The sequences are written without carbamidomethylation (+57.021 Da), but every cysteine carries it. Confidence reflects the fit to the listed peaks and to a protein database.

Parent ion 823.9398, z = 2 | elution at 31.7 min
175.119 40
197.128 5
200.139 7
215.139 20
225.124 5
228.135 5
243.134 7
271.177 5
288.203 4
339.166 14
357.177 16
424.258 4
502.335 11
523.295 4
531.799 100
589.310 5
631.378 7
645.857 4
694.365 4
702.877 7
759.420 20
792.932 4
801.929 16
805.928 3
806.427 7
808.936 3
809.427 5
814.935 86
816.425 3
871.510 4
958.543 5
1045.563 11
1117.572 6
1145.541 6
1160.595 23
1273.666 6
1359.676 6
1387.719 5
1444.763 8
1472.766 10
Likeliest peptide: EINIDSSTRETIIR (very high, 99%)
Calculated mass: 1645.8635 Da | Precursor neutral mass: 1645.865 Da | Residues whose order the peaks leave open: S6-R9, T11-I12
Peak identities:
mz,ion
175.119,y1
200.139,int. IN-CO
215.139,a2
225.124,b2-H2O
228.135,int. IN
243.134,b2
271.177,y2-NH3
288.203,y2
339.166,b3-H2O
357.177,b3
502.335,y4
531.799,y9^2+
589.310,y10^2+
631.378,y5
645.857,y11^2+
694.365,y12-NH3^2+
702.877,y12^2+
759.420,y13^2+
814.935,prec-H2O^2+
1045.563,y9-NH3
1145.541,b10
1160.595,y10-NH3
1273.666,y11-NH3
1359.676,b12
1387.719,y12-NH3
1444.763,a13
1472.766,b13

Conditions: Sample details: run type: standard. The fragments were produced by HCD. No biological sample was used; the peptides were synthesised.